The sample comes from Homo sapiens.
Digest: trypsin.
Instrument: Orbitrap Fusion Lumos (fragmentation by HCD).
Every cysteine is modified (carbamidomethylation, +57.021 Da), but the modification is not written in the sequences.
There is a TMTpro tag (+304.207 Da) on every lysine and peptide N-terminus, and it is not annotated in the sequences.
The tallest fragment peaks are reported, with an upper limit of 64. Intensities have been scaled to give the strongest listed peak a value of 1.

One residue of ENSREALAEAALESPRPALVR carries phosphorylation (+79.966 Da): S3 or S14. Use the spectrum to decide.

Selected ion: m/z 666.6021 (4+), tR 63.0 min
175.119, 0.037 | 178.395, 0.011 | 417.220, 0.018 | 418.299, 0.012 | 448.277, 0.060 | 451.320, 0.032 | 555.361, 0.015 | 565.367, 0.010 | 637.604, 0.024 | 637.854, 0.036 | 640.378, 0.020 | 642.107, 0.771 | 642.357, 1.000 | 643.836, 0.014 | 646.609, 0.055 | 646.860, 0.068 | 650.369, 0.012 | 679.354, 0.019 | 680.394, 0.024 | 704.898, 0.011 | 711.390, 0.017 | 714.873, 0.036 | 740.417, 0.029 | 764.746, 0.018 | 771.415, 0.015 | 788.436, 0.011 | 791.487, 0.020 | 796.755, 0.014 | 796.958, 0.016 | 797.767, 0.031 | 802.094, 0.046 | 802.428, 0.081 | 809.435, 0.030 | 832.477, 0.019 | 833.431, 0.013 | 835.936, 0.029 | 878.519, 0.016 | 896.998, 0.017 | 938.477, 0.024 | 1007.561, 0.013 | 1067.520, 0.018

The ion evidence from y8^2+ at 448.277, y12^2+ at 640.378 and y14^2+ at 740.417 matches a modified S3 and not a modification on S14. The residue carrying it is S3: ENS[+79.9663]REALAEAALESPRPALVR.

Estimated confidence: confident
Matched peaks:
* 175.119 = y1
* 448.277 = y8^2+
* 555.361 = y5
* 640.378 = y12^2+
* 642.107 = parent-98^4+
* 642.357 = parent-98^4+ 13C
* 643.836 = b9-98^2+
* 650.369 = y18^3+
* 679.354 = b10-98^2+
* 704.898 = y13^2+
* 714.873 = b11-98^2+
* 740.417 = y14^2+
* 771.415 = b12-98^2+
* 791.487 = y7-17
* 796.958 = y15^2+
* 832.477 = y16^2+
* 835.936 = b13-98^2+
* 878.519 = y8-17
* 896.998 = y17^2+
* 1007.561 = y9-17